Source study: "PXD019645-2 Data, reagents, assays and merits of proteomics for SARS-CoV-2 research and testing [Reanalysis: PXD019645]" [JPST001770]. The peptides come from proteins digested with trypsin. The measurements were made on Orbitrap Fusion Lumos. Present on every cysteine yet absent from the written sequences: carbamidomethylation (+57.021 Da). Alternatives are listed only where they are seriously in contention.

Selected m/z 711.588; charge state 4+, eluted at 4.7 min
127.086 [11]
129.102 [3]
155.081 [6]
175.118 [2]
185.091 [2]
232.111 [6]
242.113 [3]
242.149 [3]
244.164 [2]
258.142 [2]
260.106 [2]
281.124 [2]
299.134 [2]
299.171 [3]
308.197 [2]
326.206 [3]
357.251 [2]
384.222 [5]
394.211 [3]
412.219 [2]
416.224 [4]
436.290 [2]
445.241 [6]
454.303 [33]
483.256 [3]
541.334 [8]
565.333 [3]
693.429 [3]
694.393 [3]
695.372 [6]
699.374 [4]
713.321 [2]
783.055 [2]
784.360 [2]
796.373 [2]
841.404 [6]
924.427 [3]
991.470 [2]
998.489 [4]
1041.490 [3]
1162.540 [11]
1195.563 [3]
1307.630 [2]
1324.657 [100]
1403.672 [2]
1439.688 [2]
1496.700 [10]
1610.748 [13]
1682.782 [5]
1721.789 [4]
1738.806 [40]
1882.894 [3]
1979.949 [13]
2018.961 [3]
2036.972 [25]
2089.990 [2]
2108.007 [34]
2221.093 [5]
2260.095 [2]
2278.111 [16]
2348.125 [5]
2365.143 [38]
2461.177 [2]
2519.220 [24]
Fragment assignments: y1 +R at 175.12; y3(2+) +RR at 244.16; y15(2+) at 841.40; y16 +G at 1738.81; y19 +SGP at 1979.95; y20 +G at 2036.97; b2 +[Acetyl]-AA at 185.09; b15 at 1162.54; y6-17(2+) at 384.22; y16-17 at 1721.79; y20-18 at 2018.96; internal GPS at 242.11; internal PGSG at 299.13
Leading candidate: [Acetyl]-AAAAAAGPSPGSGPGDSPEGPEGEAPERRR (tentative)
Neutral mass: 2842.323 Da